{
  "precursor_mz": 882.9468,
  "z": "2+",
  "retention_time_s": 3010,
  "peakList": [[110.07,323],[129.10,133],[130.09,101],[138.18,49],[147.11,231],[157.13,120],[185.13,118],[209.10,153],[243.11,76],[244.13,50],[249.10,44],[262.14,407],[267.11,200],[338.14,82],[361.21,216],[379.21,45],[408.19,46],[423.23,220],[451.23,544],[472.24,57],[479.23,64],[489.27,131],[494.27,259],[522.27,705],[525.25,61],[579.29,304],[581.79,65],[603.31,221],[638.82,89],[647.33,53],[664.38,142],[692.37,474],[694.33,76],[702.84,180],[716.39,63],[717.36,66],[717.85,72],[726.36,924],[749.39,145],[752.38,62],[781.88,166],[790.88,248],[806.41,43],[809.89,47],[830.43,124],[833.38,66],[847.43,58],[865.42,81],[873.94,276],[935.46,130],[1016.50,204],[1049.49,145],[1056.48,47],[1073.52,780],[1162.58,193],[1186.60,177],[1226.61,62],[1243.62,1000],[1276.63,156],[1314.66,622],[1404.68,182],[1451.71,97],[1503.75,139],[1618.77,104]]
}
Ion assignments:
- 110.07: imm(H)
- 129.10: y1-H2O
- 130.09: y1-NH3
- 147.11: y1
- 157.13: a2
- 185.13: b2
- 209.10: internal HA
- 243.11: internal NQ
- 244.13: y2-H2O
- 249.10: internal EH-H2O
- 262.14: y2
- 267.11: internal EH
- 338.14: internal EHA
- 361.21: y3
- 379.21: internal HAGL
- 423.23: a4
- 451.23: b4
- 472.24: y4-NH3
- 489.27: y4
- 494.27: a5
- 522.27: b5
- 525.25: b11++
- 579.29: b6
- 581.79: b12++
- 603.31: y5
- 638.82: b13++
- 664.38: a7
- 692.37: b7
- 694.33: b14-NH3++
- 702.84: b14++
- 716.39: y6
- 717.36: y14-H2O++
- 717.85: y14-NH3++
- 726.36: y14++
- 749.39: b8
- 752.38: b15++
- 781.88: y15-H2O++
- 790.88: y15++
- 806.41: b9
- 809.89: b16++
- 830.43: y7
- 873.94: precursor-H2O++
- 935.46: b10
- 1016.50: y9
- 1049.49: b11
- 1073.52: y10
- 1162.58: b12
- 1186.60: y11
- 1226.61: y12-NH3
- 1243.62: y12
- 1276.63: b13
- 1314.66: y13
- 1404.68: b14
- 1451.71: y14
- 1503.75: b15
- 1618.77: b16
Candidates, best first:
1) ALEHAGLGGENLNQVDK 99%
PTMs: none; Elemental formula: C74H121N23O27; Matched intensity: 96%; Bond coverage: 15 of 16; Source protein: 3-oxoacyl-[acyl-carrier-protein] synthase I, chloroplastic (AXG93_1200s1550, A0A176WKY2); Organism: Marchantia polymorpha; Stretches of unproven order: A1-L2

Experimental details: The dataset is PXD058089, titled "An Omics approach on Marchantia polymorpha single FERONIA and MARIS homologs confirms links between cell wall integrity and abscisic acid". Species sampled: Marchantia polymorpha. The sample: run type: fraction series; material: thallus with rhizoids; pooled conditions: Tak-1, Tak-2, Mpfer-1, Mpmri-1; extract: strong cation exchange fractionation; fraction: SCX fraction 7. Digestion protease: trypsin. For these measurements the instrument was Q Exactive Plus and fragmentation was done by HCD.